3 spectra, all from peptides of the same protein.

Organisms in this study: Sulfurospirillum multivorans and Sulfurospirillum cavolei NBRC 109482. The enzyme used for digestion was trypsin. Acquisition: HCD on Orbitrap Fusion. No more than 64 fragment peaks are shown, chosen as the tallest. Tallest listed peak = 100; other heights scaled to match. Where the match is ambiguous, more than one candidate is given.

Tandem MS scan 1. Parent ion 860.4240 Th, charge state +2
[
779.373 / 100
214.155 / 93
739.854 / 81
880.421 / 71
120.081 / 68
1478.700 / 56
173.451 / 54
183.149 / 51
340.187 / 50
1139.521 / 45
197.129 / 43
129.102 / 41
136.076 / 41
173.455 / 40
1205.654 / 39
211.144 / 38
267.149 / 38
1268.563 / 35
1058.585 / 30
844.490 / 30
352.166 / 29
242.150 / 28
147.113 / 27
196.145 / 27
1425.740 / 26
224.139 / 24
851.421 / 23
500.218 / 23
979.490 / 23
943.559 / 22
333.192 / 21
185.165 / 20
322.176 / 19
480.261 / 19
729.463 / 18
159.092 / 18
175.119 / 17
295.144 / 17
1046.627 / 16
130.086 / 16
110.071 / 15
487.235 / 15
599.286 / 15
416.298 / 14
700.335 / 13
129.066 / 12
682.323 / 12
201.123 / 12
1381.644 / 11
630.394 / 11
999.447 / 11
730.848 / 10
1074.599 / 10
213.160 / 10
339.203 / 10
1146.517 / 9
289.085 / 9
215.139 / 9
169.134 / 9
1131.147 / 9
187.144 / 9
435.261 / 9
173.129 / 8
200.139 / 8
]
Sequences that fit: {"QLPLEC[+57.0215]VTPSDFWK": 0.99}
Fragment annotation: 120.081 is immonium F | 129.102 is y1-H2O | 130.086 is y1-NH3 | 147.113 is y1 | 159.092 is immonium W | 173.129 is internal-VT-CO | 183.149 is internal-LP-CO | 201.123 is internal-VT | 211.144 is internal-LP | 214.155 is a2 | 224.139 is b2-H2O | 242.150 is b2 | 322.176 is b3-NH3 | 333.192 is y2 | 339.203 is b3 | 340.187 is internal-PLE | 435.261 is b4-NH3 | 480.261 is y3 | 500.218 is internal-PLEC[+57.0215] | 599.286 is internal-PLEC[+57.0215]V | 682.323 is y5 | 700.335 is internal-PLEC[+57.0215]VT | 730.848 is y12-H2O^2 | 739.854 is y12^2 | 779.373 is y6 | 851.421 is precursor-H2O^2 | 880.421 is y7 | 979.490 is y8 | 1139.521 is y9 | 1268.563 is y10 | 1381.644 is y11 | 1478.700 is y12

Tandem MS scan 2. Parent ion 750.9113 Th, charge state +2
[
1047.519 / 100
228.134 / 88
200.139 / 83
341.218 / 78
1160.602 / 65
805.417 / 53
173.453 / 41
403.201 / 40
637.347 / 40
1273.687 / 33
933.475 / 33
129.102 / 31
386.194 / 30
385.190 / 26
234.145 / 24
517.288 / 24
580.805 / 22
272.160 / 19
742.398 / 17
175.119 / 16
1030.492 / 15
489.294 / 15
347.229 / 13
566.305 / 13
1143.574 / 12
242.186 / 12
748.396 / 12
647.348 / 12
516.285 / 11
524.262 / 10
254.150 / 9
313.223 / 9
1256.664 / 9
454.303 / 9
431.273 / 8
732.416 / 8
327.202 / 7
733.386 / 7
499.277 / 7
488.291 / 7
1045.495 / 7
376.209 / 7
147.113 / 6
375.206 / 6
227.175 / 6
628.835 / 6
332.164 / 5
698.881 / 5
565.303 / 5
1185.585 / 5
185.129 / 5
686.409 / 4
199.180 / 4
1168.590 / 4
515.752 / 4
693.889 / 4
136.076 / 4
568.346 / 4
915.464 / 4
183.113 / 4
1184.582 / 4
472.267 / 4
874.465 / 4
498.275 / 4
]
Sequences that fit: {"NILLNQGTSEQKR": 0.99}
Fragment annotation: 175.119 is y1 | 199.180 is internal-IL-CO | 200.139 is a2 | 227.175 is internal-IL | 228.134 is b2 | 313.223 is a3 | 341.218 is b3 | 431.273 is y3 | 454.303 is b4 | 515.752 is y9-NH3^2 | 524.262 is y9^2 | 568.346 is b5 | 580.805 is y10^2 | 628.835 is y11-NH3^2 | 637.347 is y11^2 | 647.348 is y5 | 693.889 is y12^2 | 742.398 is precursor-NH3^2 | 748.396 is y6 | 805.417 is y7 | 915.464 is y8-H2O | 933.475 is y8 | 1030.492 is y9-NH3 | 1047.519 is y9 | 1143.574 is y10-NH3 | 1160.602 is y10 | 1256.664 is y11-NH3 | 1273.687 is y11

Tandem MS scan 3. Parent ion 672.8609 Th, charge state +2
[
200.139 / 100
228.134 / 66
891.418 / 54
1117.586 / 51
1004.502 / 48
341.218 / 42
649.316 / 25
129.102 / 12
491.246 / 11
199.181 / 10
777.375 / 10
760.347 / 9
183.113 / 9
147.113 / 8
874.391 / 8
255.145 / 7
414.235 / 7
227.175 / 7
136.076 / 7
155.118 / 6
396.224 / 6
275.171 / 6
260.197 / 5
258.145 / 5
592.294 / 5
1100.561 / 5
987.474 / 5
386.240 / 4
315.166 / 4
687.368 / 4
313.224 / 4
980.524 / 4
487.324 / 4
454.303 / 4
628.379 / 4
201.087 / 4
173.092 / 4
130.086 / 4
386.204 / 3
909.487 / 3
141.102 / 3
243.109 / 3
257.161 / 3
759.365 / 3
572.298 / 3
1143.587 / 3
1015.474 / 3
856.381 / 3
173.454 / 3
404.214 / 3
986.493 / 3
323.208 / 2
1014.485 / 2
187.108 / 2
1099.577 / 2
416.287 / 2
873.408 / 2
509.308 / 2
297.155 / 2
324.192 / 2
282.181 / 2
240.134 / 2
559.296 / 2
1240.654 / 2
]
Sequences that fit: {"NILLNQGTSEQK": 0.99}
Fragment annotation: 129.102 is y1-H2O | 130.086 is y1-NH3 | 147.113 is y1 | 199.181 is internal-IL-CO | 200.139 is a2 | 227.175 is internal-IL | 228.134 is b2 | 243.109 is internal-NQ | 257.161 is y2-H2O | 258.145 is y2-NH3 | 275.171 is y2 | 313.224 is a3 | 323.208 is b3-H2O | 324.192 is b3-NH3 | 341.218 is b3 | 386.204 is y3-H2O | 404.214 is y3 | 454.303 is b4 | 491.246 is y4 | 559.296 is y10^2 | 592.294 is y5 | 649.316 is y6 | 759.365 is y7-H2O | 760.347 is y7-NH3 | 777.375 is y7 | 873.408 is y8-H2O | 874.391 is y8-NH3 | 891.418 is y8 | 986.493 is y9-H2O | 987.474 is y9-NH3 | 1004.502 is y9 | 1099.577 is y10-H2O | 1100.561 is y10-NH3 | 1117.586 is y10

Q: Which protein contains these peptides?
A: 5-histidylcysteine sulfoxide synthase (SMUL_2446, A0AA86AQ72, Sulfurospirillum multivorans).

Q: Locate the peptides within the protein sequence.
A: NILLNQGTSEQK (8-19), NILLNQGTSEQKR (8-20), QLPLECVTPSDFWK (169-182).

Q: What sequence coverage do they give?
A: Coverage 4% (27/696 residues).